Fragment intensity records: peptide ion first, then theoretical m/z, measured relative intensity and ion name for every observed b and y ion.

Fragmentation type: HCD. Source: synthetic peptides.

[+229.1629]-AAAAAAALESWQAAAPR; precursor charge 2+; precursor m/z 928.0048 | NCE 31
	[175.1190,83] "y1"
	[272.1717,500] "y2"
	[301.2073,749] "b1"
	[343.2088,416] "y3"
	[372.2444,583] "b2"
	[443.2816,999] "b3"
	[485.2831,250] "y5"
	[514.3187,916] "b4"
	[585.3558,916] "b5"
	[613.3416,83] "y6"
	[656.3929,666] "b6"
	[727.4300,583] "b7"
	[799.4210,83] "y7"
	[840.5141,333] "b8"
	[886.4530,583] "y8"
	[969.5566,500] "b9"
	[1015.4955,500] "y9"
	[1056.5887,166] "b10"
	[1128.5796,416] "y10"
	[1199.6167,749] "y11"
	[1270.6538,916] "y12"
	[1341.6909,666] "y13"
	[1412.7281,666] "y14"
	[1483.7653,583] "y15"
	[1512.8008,250] "b14"
	[1554.8024,583] "y16"
	[1583.8379,333] "b15"

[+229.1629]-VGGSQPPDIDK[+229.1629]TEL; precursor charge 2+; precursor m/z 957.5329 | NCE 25
	[329.2386,333] "b1"
	[658.3721,999] "b5"
	[719.4501,500] "y4"
	[827.4642,166] "b12(2+)"
	[891.9855,333] "b13(2+)"
	[947.5611,500] "y6"
	[967.5046,500] "b8"
	[1195.6156,166] "b10"
	[1256.6936,500] "y9"

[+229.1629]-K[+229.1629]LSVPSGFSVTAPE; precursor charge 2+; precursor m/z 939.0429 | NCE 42
	[148.0604,40] "y1"
	[245.1132,999] "y2"
	[316.1503,40] "y3"
	[564.3631,380] "b7(2+)"
	[587.4281,300] "b1"
	[637.8973,190] "b8(2+)"
	[681.4133,140] "b9(2+)"
	[700.5121,150] "b2"
	[787.5442,330] "b3"
	[886.6126,220] "b4"
	[1070.6974,20] "b6"
	[1127.7189,40] "b7"
	[1274.7872,20] "b8"
	[1361.8193,10] "b9"

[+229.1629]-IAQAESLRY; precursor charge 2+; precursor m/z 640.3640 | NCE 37
	[182.0812,100] "y1"
	[338.1823,80] "y2"
	[343.2543,619] "b1"
	[414.2914,400] "b2"
	[451.2664,60] "y3"
	[538.2984,509] "y4"
	[542.3500,739] "b3"
	[549.8271,230] "b8(2+)"
	[613.3871,649] "b4"
	[667.3409,80] "y5"
	[738.3781,150] "y6"
	[742.4297,819] "b5"
	[829.4617,829] "b6"
	[866.4366,220] "y7"
	[937.4738,999] "y8"
	[942.5458,270] "b7"

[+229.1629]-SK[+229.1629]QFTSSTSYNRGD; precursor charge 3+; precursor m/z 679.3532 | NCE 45
	[134.0448,200] "y1"
	[191.0663,110] "y2"
	[317.2022,490] "b1"
	[337.7337,460] "b2(2+)"
	[347.1674,330] "y3"
	[401.7630,999] "b3(2+)"
	[461.2103,280] "y4"
	[475.2972,609] "b4(2+)"
	[525.8210,639] "b5(2+)"
	[569.3370,689] "b6(2+)"
	[612.8531,599] "b7(2+)"
	[624.2736,210] "y5"
	[663.3769,340] "b8(2+)"
	[706.8929,270] "b9(2+)"
	[711.3057,440] "y6"
	[802.5187,120] "b3"
	[812.3533,220] "y7"
	[986.4174,380] "y9"
	[1087.4651,460] "y10"
	[1234.5334,330] "y11"

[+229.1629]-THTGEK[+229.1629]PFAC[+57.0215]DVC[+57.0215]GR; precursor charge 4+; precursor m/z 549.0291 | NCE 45
	[175.1190,519] "y1"
	[232.1404,270] "y2"
	[234.6420,480] "b2(2+)"
	[285.1659,290] "b3(2+)"
	[313.6766,310] "b4(2+)"
	[331.2179,699] "b1"
	[371.5536,310] "b6(3+)"
	[378.1979,320] "b5(2+)"
	[392.1711,619] "y3"
	[403.9046,70] "b7(3+)"
	[452.9274,10] "b8(3+)"
	[468.2768,769] "b2"
	[491.2395,999] "y4"
	[556.8268,460] "b6(2+)"
	[569.3245,100] "b3"
	[605.3532,40] "b7(2+)"
	[606.2664,460] "y5"
	[626.3459,130] "b4"
	[678.8875,60] "b8(2+)"
	[714.4060,20] "b9(2+)"
	[719.8603,30] "y10(2+)"
	[755.3885,260] "b5"
	[766.2971,460] "y6"
	[812.8923,20] "y12(2+)"
	[837.3342,420] "y7"
	[851.9348,20] "b11(2+)"
	[984.4026,220] "y8"
	[1081.4553,200] "y9"

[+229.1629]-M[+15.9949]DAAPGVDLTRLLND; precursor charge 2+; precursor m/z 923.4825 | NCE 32
	[248.0877,70] "y2"
	[361.1718,20] "y3"
	[377.2056,130] "b1"
	[492.2325,380] "b2"
	[563.2697,220] "b3"
	[606.8328,20] "y11(2+)"
	[630.3569,70] "y5"
	[634.3068,579] "b4"
	[686.8583,110] "b11(2+)"
	[731.4046,50] "y6"
	[735.3834,20] "y14(2+)"
	[743.4003,80] "b12(2+)"
	[799.9423,130] "b13(2+)"
	[844.4887,889] "y7"
	[856.9637,340] "b14(2+)"
	[887.4494,90] "b7"
	[959.5156,100] "y8"
	[1002.4764,260] "b8"
	[1115.6055,110] "y10"
	[1212.6583,999] "y11"
	[1283.6954,260] "y12"
	[1354.7325,719] "y13"
	[1469.7594,240] "y14"

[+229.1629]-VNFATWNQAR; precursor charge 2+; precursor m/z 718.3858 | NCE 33
	[175.1190,669] "y1"
	[246.1561,40] "y2"
	[329.2386,579] "b1"
	[374.2146,30] "y3"
	[443.2816,330] "b2"
	[488.2576,100] "y4"
	[590.3500,220] "b3"
	[661.3871,430] "b4"
	[674.3369,120] "y5"
	[762.4348,689] "b5"
	[775.3846,210] "y6"
	[846.4217,300] "y7"
	[948.5141,220] "b6"
	[993.4901,280] "y8"
	[1062.5570,240] "b7"
	[1107.5330,999] "y9"
	[1190.6156,160] "b8"
	[1261.6527,190] "b9"

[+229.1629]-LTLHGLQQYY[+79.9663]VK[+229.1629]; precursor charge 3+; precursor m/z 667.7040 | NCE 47
	[343.2543,270] "b1"
	[347.7261,470] "b4(2+)"
	[376.2368,440] "b5(2+)"
	[376.2757,509] "y1"
	[432.7789,50] "b6(2+)"
	[444.3019,659] "b2"
	[475.3441,250] "y2"
	[496.8082,60] "b7(2+)"
	[557.3860,999] "b3"
	[694.4449,80] "b4"
	[718.3738,110] "y3"
	[751.4664,120] "b5"
	[881.4371,60] "y4"

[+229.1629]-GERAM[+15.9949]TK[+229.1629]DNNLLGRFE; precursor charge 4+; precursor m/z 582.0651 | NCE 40
	[148.0604,278] "y1"
	[286.6713,721] "b3(2+)"
	[287.1917,55] "b1"
	[295.1288,611] "y2"
	[322.1899,111] "b4(2+)"
	[416.2343,389] "b2"
	[451.2299,55] "y3"
	[455.2516,777] "b8(3+)"
	[508.2514,999] "y4"
	[531.2803,444] "b10(3+)"
	[568.9750,222] "b11(3+)"
	[606.6697,55] "b12(3+)"
	[621.3355,943] "y5"
	[625.6768,55] "b13(3+)"
	[682.3738,55] "b8(2+)"
	[717.8987,666] "y10(2+)"
	[734.4196,278] "y6"
	[768.4226,111] "y11(2+)"
	[848.4625,111] "y7"
	[962.5054,500] "y8"

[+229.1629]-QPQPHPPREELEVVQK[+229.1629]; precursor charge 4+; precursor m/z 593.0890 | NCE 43
	[252.6708,20] "y2(2+)"
	[358.2288,999] "b1"
	[376.2757,539] "y1"
	[409.2296,70] "b5(2+)"
	[455.2816,70] "b2"
	[475.9194,80] "b10(3+)"
	[504.3343,579] "y2"
	[513.6141,30] "b11(3+)"
	[556.6283,90] "b12(3+)"
	[583.3401,619] "b3"
	[603.4027,270] "y3"
	[648.8541,10] "b9(2+)"
	[679.8957,20] "y9(2+)"
	[680.3929,30] "b4"
	[702.4711,60] "y4"
	[713.3754,120] "b10(2+)"
	[728.4221,50] "y10(2+)"
	[769.9175,80] "b11(2+)"
	[776.9484,280] "y11(2+)"
	[817.4518,110] "b5"
	[831.5137,20] "y5"
	[834.4388,280] "b12(2+)"
	[845.4779,10] "y12(2+)"
	[883.9730,20] "b13(2+)"
	[894.0043,20] "y13(2+)"
	[944.5978,10] "y6"
	[1202.6830,10] "y8"

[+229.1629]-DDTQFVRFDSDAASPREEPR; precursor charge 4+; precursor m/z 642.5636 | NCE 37
	[175.1190,150] "y1"
	[272.1717,999] "y2"
	[345.1971,40] "b1"
	[392.2090,30] "y6(2+)"
	[401.2143,30] "y3"
	[435.7250,10] "y7(2+)"
	[460.2241,140] "b2"
	[506.7621,310] "y9(2+)"
	[530.2569,30] "y4"
	[546.2878,40] "b7(2+)"
	[561.2718,40] "b3"
	[607.7916,80] "y11(2+)"
	[665.3051,30] "y12(2+)"
	[677.3354,110] "b9(2+)"
	[679.9991,20] "b16(3+)"
	[689.3303,100] "b4"
	[703.3434,60] "y18(3+)"
	[720.8515,20] "b10(2+)"
	[723.0133,30] "b17(3+)"
	[738.8393,50] "y13(2+)"
	[741.6857,20] "y19(3+)"
	[766.0275,200] "b18(3+)"
	[778.3649,280] "b11(2+)"
	[798.3784,10] "b19(3+)"
	[813.8835,80] "b12(2+)"
	[836.3987,50] "b5"
	[849.4020,40] "b13(2+)"
	[892.9181,20] "b14(2+)"
	[935.4672,10] "b6"

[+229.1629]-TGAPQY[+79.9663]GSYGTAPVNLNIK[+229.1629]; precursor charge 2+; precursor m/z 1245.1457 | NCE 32
	[331.2179,180] "b1"
	[376.2757,589] "y1"
	[388.2393,200] "b2"
	[459.2765,999] "b3"
	[489.3598,210] "y2"
	[556.3292,40] "b4"
	[603.4027,330] "y3"
	[684.3878,170] "b5"
	[716.4868,160] "y4"
	[830.5297,270] "y5"
	[927.4175,150] "b6"
	[984.4389,60] "b7"
	[1016.0111,120] "y16(2+)"
	[1026.6509,669] "y7"
	[1071.4709,60] "b8"
	[1097.6880,190] "y8"
	[1198.7357,30] "y9"
	[1234.5343,80] "b9"
	[1255.7572,180] "y10"
	[1291.5558,30] "b10"
	[1392.6034,50] "b11"
	[1418.8204,80] "y11"
	[1463.6405,200] "b12"
	[1505.8525,30] "y12"
	[1562.8740,80] "y13"
	[1659.7617,60] "b14"
	[1773.8047,30] "b15"
	[1886.8887,20] "b16"

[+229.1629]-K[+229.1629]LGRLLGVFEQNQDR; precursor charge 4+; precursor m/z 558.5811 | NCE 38
	[175.1190,999] "y1"
	[266.6273,10] "y4(2+)"
	[290.1459,120] "y2"
	[294.2177,90] "b1(2+)"
	[305.2164,160] "b4(3+)"
	[330.6566,20] "y5(2+)"
	[342.9111,30] "b5(3+)"
	[350.7597,40] "b2(2+)"
	[379.2704,30] "b3(2+)"
	[380.6058,40] "b6(3+)"
	[399.6130,250] "b7(3+)"
	[418.2045,200] "y3"
	[432.6358,320] "b8(3+)"
	[457.3210,70] "b4(2+)"
	[468.7121,20] "y7(2+)"
	[481.6586,470] "b9(3+)"
	[513.8630,30] "b5(2+)"
	[524.6728,889] "b10(3+)"
	[532.2474,609] "y4"
	[567.3589,310] "b11(3+)"
	[570.4051,60] "b6(2+)"
	[587.4281,20] "b1"
	[598.9158,470] "b7(2+)"
	[605.3733,180] "b12(3+)"
	[648.0594,30] "b13(3+)"
	[648.4500,559] "b8(2+)"
	[660.3060,539] "y5"
	[686.4018,230] "b14(3+)"
	[721.9842,230] "b9(2+)"
	[766.4024,20] "y13(2+)"
	[786.5055,300] "b10(2+)"
	[789.3486,330] "y6"
	[822.9445,60] "y14(2+)"
	[850.5348,80] "b11(2+)"
	[907.5563,40] "b12(2+)"
	[936.4170,160] "y7"
	[1035.4854,10] "y8"
	[1092.5068,50] "y9"
	[1205.5909,20] "y10"